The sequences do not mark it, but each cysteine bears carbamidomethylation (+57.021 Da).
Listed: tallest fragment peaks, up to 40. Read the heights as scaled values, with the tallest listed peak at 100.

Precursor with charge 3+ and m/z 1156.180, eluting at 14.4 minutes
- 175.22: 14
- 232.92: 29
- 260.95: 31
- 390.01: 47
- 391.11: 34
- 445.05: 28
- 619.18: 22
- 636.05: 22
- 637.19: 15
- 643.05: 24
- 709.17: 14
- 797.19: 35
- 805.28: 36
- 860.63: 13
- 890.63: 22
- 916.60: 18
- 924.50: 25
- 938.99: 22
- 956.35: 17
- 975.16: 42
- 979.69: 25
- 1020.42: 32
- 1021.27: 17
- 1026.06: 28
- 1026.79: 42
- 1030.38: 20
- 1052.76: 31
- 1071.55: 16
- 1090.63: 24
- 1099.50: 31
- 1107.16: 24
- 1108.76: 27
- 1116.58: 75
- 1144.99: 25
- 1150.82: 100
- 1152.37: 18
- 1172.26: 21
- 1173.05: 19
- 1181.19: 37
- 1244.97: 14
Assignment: MEEMDQSQQQQQQQQHQQQQHGEIMLSR
How sure: 90%
PTMs: none
Molecular formula: C137H220N48O52S3
Calculated mass: 3465.5208 Da
Matched intensity: 34%
Source protein: Box A-binding factor (srp, P52172)
Protein positions: 1180-1207
Observed mass: 3465.518 Da
Peaks accounted for:
619.18 → y5
805.28 → y7
860.63 → y14²⁺
924.50 → y15²⁺
1052.76 → y17²⁺
1116.58 → y18²⁺
1244.97 → y20²⁺
1026.79 → y25³⁺
260.95 → b2
390.01 → b3
636.05 → b5
232.92 → a2

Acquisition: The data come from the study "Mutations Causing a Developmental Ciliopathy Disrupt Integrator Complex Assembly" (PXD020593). Organisms in this study: Drosophila melanogaster and Homo sapiens. Recorded for this sample: strain: S2. The digest was prepared with trypsin. Measured on Orbitrap Fusion. MS2 resolution: low (0.5 m/z tolerance).